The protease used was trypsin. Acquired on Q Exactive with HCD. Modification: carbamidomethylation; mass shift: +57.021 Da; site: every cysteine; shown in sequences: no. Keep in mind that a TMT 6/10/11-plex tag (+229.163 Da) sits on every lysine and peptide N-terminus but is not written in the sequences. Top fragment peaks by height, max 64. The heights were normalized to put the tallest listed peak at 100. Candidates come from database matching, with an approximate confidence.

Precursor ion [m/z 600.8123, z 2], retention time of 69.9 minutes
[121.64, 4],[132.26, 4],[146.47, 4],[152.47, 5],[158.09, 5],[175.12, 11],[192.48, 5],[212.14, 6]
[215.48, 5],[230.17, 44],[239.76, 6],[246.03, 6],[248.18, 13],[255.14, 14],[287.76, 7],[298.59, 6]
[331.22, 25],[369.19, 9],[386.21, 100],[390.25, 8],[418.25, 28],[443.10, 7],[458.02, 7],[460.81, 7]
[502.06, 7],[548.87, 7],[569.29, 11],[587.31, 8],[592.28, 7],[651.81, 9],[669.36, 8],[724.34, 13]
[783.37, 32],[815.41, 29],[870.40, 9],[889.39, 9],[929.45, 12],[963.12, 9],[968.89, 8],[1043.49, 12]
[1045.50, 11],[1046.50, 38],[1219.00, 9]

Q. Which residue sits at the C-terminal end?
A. R = arginine.

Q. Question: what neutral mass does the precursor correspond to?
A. Applying (m/z − 1.00728) × 2 yields 1199.610 Da.

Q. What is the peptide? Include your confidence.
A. {"TSPGGADGGPR": "confident, 99%"}

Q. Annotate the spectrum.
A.
386.21  y4
230.17  cleaved tag
783.37  y9
815.41  b7
418.25  b2
331.22  b1
255.14  y2-NH3
929.45  b9
175.12  y1
870.40  y10
369.19  y4-NH3
390.25  a2
158.09  y1-NH3

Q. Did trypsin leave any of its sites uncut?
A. None present.